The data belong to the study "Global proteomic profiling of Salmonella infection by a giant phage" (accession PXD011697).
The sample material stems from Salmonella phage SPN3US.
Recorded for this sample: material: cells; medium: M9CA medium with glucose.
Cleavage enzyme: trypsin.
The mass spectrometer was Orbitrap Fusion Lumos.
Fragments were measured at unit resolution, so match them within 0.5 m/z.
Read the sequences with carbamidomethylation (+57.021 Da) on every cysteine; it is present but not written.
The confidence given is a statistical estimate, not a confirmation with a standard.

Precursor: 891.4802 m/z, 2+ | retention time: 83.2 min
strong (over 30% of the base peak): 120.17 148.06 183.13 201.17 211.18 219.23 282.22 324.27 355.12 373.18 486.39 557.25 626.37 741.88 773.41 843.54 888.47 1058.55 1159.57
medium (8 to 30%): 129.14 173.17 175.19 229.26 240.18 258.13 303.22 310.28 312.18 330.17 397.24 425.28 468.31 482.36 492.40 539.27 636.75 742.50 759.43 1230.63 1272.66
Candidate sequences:
  LSVPLITGLDFGHEQR (prob. 99%)
Precursor error: -0.7 ppm; Backbone bonds with an ion: 11 of 15; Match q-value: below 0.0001; Neutral mass: 1780.946 Da
Fragment ions:
mz,ion
120.17,immonium F
173.17,a2
175.19,y1
183.13,b2-H2O
201.17,b2
282.22,b3-H2O
303.22,y2
397.24,b4
482.36,a5
492.40,b5-H2O
626.37,y5
636.75,y11++
741.88,y13++
773.41,y6
888.47,y7
1058.55,y9
1159.57,y10
1272.66,y11